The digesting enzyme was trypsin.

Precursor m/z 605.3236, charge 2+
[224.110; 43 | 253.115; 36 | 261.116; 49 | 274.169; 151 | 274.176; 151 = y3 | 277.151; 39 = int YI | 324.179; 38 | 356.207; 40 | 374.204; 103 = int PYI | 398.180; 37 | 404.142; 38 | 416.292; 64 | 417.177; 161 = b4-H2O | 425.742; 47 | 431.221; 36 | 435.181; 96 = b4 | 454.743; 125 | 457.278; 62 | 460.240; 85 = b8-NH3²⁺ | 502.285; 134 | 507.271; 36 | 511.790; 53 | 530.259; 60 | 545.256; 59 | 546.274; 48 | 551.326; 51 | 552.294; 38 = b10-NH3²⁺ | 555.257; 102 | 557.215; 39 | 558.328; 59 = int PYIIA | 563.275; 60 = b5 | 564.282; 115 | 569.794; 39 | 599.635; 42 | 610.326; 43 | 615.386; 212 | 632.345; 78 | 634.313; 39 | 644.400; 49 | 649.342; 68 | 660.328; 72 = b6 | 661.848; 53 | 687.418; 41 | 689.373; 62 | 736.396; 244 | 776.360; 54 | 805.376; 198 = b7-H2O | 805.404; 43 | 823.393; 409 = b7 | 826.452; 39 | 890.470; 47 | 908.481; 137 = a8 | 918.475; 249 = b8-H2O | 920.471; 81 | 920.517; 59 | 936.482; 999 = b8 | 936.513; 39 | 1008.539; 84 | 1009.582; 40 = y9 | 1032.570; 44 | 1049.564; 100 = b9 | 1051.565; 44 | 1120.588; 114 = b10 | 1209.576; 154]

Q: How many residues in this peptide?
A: 11 amino acid residues.

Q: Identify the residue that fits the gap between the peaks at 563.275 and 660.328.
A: The peaks are 97.053 apart, matching proline (P) with residue mass 97.053.

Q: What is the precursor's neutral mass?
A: Take the m/z, subtract 1.00728, multiply what remains by 2, and you get 1208.633 Da.

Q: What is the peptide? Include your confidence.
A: EASFKPYIIAA
Certainty: 99%

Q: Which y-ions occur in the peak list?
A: y3 and y9.

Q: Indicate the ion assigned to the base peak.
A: m/z 936.482 represents b8, namely the first 8 residues (EASFKPYI), charge 1+.